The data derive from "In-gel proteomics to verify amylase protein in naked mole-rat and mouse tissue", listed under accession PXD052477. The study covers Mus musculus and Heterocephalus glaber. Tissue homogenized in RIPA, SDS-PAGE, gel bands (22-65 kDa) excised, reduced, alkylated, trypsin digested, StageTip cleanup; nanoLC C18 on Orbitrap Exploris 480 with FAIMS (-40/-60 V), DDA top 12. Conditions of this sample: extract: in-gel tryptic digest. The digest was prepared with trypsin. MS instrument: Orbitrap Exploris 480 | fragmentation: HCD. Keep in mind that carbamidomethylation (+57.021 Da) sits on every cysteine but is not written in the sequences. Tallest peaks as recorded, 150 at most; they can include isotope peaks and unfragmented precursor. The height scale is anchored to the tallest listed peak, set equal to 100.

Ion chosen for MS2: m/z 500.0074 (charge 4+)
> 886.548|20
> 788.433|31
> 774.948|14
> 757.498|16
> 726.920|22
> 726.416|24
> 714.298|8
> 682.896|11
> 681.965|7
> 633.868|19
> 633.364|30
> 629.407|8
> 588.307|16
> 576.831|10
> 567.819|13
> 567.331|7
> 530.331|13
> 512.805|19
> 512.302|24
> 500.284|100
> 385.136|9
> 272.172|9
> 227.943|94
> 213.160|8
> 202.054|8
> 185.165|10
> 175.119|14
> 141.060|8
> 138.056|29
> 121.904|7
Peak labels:
175.119  y1 +R
530.331  y4 +ELL
629.407  y5 +V
757.498  y6 +K
886.548  y7 +Q[+0.9840]
512.302  y8²⁺ +H
576.831  y9²⁺ +E
633.364  y10²⁺ +L
682.896  y11²⁺ +V
726.416  y12²⁺ +S
774.948  y13²⁺ +P
567.819  y9-H2O²⁺
385.136  b4-CH4SO
185.165  int. VL-CO
213.160  int. VL
512.805  y8²⁺ M+1
633.868  y10²⁺ M+1
726.920  y12²⁺ M+1
Candidate sequences:
  AM[+15.9949]DDPSVLEHQ[+0.9840]KVELLR (confidence 0.98)
PTMs: oxidation on M2 and deamidation on Q11 | Elemental formula: C85H141N23O30S | Error: +3.5 ppm | Share of listed intensity explained: 47% | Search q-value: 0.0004 | Source protein: Carnitine O-acetyltransferase (Crat, A0AAX6PDB6) | Residues: 537-553 | Order not shown by the fragments: A1-D4, E14-L16